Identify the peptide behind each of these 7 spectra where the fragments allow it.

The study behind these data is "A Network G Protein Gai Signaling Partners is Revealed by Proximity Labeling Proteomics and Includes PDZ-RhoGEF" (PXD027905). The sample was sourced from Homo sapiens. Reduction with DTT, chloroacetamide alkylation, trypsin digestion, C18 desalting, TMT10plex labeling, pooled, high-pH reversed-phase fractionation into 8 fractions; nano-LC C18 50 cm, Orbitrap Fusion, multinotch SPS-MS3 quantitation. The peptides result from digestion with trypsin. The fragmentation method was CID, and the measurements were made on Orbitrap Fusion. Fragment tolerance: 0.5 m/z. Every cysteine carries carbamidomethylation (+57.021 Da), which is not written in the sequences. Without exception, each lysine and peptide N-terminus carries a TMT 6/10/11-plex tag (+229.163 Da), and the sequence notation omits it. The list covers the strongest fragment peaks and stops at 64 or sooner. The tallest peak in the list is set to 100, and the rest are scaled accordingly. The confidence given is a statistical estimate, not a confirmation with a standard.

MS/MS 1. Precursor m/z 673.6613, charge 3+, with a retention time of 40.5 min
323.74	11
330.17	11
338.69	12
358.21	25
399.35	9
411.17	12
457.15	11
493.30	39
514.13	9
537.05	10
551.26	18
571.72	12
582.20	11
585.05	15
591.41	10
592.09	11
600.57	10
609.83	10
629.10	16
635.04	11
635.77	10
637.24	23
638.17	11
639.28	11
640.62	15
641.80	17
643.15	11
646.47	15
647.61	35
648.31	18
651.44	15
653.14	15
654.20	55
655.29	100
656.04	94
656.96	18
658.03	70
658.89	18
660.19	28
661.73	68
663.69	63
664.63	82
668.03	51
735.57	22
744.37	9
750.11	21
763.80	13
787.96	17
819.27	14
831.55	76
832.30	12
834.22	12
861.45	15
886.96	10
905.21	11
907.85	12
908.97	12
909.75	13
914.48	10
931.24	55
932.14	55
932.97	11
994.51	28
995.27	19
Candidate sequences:
1) QSSGSSSSGFGASR[Methyl]GSSSR - 85%
Modified residues: methylation on R14
Error: +0.2 ppm
Explained intensity: 21%
Bonds covered: 6 of 18
Annotated peaks:
ion	m/z
b1+	358.21
y5+	493.30
y13++	629.10
y6+ or y14-H2O++	663.69
prec-H2O+++	668.03
y16++	744.37
y17++	787.96
y18++	831.55
b9+	994.51

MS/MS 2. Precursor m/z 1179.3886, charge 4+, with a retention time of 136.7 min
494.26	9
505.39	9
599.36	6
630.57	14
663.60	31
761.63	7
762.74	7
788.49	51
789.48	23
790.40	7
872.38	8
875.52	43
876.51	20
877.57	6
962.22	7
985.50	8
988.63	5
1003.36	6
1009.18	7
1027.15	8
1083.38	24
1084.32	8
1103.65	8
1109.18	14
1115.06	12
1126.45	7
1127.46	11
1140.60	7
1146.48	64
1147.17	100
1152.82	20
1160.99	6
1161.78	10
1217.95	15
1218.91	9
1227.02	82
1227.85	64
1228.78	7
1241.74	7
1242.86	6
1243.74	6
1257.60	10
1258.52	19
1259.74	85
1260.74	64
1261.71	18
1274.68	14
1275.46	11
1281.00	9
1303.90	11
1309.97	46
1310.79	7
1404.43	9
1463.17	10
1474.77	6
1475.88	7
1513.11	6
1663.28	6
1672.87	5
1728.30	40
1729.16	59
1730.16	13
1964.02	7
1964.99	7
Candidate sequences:
1) SKPSEPIQPVNTWEISSLPSSTVTSETLPSSLSPSVEK as its M+1 isotope - 55%
2) SKPSEPIQPVN[Deamidated]TWEISSLPSSTVTSETLPSSLSPSVEK - 25%
Annotated peaks for the leading candidate:
ion	m/z
b5++	494.26
y2+	505.39
b7++	599.36
y10++	630.57
b8++	663.60
b10++	761.63
y5+	788.49
y5+ iso1	789.48
y6+	875.52
y6+ iso1	876.51
b13++	962.22
y7+	988.63
y19++ or b15++	1083.38
b18++	1227.02
y10-H2O+	1241.74
y10-H2O+ iso1	1242.86
y10+	1259.74
y10+ iso1	1260.74
b20-H2O++	1309.97
b24++	1513.11
y14-NH3+	1672.87
b28++	1728.30

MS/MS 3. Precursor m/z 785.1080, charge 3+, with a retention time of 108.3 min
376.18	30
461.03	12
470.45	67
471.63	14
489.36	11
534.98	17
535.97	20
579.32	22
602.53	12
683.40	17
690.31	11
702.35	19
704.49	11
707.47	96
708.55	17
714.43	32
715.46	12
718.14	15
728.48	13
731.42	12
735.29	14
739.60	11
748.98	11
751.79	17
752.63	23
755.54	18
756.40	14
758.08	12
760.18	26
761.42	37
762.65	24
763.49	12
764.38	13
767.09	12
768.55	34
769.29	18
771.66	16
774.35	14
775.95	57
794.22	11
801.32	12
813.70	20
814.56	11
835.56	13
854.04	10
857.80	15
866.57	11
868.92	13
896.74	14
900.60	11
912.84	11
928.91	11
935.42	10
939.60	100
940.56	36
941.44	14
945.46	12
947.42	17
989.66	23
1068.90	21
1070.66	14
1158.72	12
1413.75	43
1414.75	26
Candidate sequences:
1) LSGPVMQQSQQPQPLQK as its M+1 isotope - 65%
2) LSGPVMQQSQQ[Deamidated]PQPLQK - 5%
The 1 Da shift has two readings: isotope or deamidation.
Annotated peaks for the leading candidate:
ion	m/z
y1+	376.18
y6++	470.45
b8++	535.97
b9++	579.32
b5+	683.40
b11++	707.47
y4+	714.43
y4+ iso1	715.46
y12++	835.56
b14++	868.92
y6+	939.60
y6+ iso1	940.56
b8+	1070.66
b11+	1413.75
b11+ iso1	1414.75

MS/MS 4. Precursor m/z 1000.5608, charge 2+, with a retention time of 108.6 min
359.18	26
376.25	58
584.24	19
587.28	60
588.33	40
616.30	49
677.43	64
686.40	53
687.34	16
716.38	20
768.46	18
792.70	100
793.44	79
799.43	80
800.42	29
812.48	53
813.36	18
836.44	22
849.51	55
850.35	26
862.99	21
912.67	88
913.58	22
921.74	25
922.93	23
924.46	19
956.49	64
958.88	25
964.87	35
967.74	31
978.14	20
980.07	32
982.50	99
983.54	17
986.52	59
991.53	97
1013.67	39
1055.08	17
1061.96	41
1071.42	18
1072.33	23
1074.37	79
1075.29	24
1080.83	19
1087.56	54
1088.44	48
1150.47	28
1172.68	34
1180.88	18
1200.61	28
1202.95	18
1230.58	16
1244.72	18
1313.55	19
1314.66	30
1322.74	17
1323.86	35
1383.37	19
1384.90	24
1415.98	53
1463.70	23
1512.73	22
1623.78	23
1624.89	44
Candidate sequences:
1) EEVVLLTHGDSVDK as its M+1 isotope - 99%
Modified residues: only the fixed ones
Explained intensity: 39%
Bonds covered: 10 of 13
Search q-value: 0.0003
Annotated peaks:
ion	m/z
b1+	359.18
y1+	376.25
b3+	587.28
y4+	677.43
b4+	686.40
b4+ iso1	687.34
y5+	792.70
b5+	799.43
b5+ iso1	800.42
y6+	849.51
y6+ iso1	850.35
b6+	912.67
b6+ iso1	913.58
y7+	986.52
b7+	1013.67
y8+	1087.56
b8+	1150.47
y9+	1200.61
y10+	1313.55
b10+	1322.74
b13+	1623.78

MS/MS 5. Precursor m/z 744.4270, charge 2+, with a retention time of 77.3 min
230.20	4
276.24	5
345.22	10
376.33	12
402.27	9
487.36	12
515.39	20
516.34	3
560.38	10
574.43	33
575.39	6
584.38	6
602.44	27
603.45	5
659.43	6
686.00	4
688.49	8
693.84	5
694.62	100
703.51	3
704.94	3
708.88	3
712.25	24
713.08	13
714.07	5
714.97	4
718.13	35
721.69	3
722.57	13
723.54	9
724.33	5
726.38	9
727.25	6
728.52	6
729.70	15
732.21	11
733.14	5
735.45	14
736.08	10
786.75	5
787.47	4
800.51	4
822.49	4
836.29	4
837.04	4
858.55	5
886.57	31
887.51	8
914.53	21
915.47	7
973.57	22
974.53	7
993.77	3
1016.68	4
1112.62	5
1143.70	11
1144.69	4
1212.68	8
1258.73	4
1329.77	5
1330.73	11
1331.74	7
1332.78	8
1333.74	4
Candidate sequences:
1) N[Deamidated]GISPTNPTK - 99%
Modified residues: deamidation on N1
Error: -0.2 ppm
Explained intensity: 42%
Bonds covered: 7 of 9
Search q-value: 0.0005
Annotated peaks:
ion	m/z
b1+	345.22
y1+	376.33
b2+	402.27
a3+	487.36
b3+	515.39
b3+ iso1	516.34
y3+	574.43
y3+ iso1	575.39
b4-H2O+	584.38
b4+	602.44
b4+ iso1	603.45
y4+	688.49
prec-H2O++	735.45
b6+	800.51
y6+	886.57
y6+ iso1	887.51
b7+	914.53
b7+ iso1	915.47
y7+	973.57
y7+ iso1	974.53
b9+	1112.62
y9+	1143.70
y9+ iso1	1144.69

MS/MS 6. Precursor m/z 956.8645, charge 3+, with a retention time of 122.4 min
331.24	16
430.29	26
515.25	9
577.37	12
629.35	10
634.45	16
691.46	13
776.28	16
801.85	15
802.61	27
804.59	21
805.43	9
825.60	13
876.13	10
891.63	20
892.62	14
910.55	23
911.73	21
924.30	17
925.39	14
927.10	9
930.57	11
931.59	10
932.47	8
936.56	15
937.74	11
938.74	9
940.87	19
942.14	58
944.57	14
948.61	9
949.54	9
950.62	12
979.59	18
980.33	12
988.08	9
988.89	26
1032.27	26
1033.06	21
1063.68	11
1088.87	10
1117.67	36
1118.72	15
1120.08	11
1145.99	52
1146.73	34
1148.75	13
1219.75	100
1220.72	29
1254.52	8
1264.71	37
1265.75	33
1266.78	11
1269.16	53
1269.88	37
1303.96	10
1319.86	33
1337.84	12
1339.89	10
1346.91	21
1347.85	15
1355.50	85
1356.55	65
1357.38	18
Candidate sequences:
1) TVFGGLSGPATTQRPGLSPALGGPGVSR as its M+2 isotope - 75%
2) TVFGGLSGPATTQ[Deamidated]RPGLSPALGGPGVSR as its M+1 isotope - 25%
The 1 Da shift has two readings: isotope or deamidation.
Annotated peaks for the leading candidate:
ion	m/z
b1+	331.24
b2+	430.29
y5+	515.25
b3+	577.37
y7+	629.35
b4+	634.45
b5+	691.46
b14++	801.85
b6+	804.59
b6+ iso1	805.43
y17++	825.60
y18++	876.13
b7+	891.63
b7+ iso1	892.62
y10+	910.55
b8-H2O+	930.57
b8+	948.61
y21++	988.89
y22++	1032.27
y23++	1088.87
y25++	1145.99
y14+	1264.71
y14+ iso1	1265.75
y27++	1269.16
b27-H2O++	1337.84
b27++	1346.91

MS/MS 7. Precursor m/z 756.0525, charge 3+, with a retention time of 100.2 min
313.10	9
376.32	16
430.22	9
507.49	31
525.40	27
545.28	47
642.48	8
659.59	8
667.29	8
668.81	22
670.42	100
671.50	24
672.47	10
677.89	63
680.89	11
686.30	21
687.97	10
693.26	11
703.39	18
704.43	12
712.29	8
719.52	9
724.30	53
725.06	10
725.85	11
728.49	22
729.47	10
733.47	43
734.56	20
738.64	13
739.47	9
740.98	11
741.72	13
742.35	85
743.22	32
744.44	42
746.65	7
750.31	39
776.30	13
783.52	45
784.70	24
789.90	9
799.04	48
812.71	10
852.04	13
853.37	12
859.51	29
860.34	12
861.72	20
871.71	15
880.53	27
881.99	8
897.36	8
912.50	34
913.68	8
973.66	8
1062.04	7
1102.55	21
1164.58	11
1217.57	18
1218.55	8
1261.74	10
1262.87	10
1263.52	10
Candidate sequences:
1) SLDGASVNEN[Deamidated]HEIYMK - 98%
Modified residues: deamidation on N10
Error: +0.2 ppm
Explained intensity: 62%
Bonds covered: 11 of 15
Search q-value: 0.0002
Annotated peaks:
ion	m/z
y1+	376.32
b2+	430.22
y2+	507.49
y6++	525.40
b3+	545.28
b11-H2O++	668.81
y3+	670.42
y3+ iso1	671.50
b11++	677.89
b12-H2O++	733.47
b12++	742.35
prec-H2O+++	750.31
y4+	783.52
y4+ iso1	784.70
b13-H2O++	789.90
b13++	799.04
b7+	859.51
b7+ iso1	860.34
y13++	861.72
b14++	880.53
y5+	912.50
y5+ iso1	913.68
b8+	973.66
b9+	1102.55
y7+	1164.58
b10+	1217.57
b10+ iso1	1218.55